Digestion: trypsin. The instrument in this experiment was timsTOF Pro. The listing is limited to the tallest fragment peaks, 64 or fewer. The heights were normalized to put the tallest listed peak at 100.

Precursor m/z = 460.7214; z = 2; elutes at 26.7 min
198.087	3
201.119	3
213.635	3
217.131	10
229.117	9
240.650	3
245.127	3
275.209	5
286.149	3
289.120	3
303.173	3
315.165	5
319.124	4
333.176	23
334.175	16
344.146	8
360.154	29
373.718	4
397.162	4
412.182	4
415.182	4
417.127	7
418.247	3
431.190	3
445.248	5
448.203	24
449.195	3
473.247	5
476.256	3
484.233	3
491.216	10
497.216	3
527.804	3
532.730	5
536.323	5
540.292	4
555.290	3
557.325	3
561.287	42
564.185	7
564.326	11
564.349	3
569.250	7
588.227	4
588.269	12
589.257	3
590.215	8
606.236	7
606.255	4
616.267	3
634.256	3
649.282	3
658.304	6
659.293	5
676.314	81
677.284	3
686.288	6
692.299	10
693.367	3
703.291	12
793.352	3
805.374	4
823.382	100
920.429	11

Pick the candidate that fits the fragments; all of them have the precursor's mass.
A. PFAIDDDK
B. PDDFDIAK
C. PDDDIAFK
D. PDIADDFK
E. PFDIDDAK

E - PFDIDDAK. Looking at matched b and y ions, we get 4 for A, 3 for B, 1 for C, 1 for D and 9 for E.

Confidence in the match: 99%
Labelled peaks: 823.38 -> y7, 676.31 -> y6, 561.29 -> y5, 360.15 -> b3, 448.20 -> y4, 333.18 -> y3, 703.29 -> b6, 588.27 -> b5, 920.43 -> prec, 491.22 -> int FDID, 217.13 -> a2, 229.12 -> int DI, 344.15 -> int DID, 658.30 -> y6-H2O, 315.17 -> y3-H2O, 659.29 -> y6-NH3, 415.18 -> int IDDA, 805.37 -> y7-H2O, 245.13 -> b2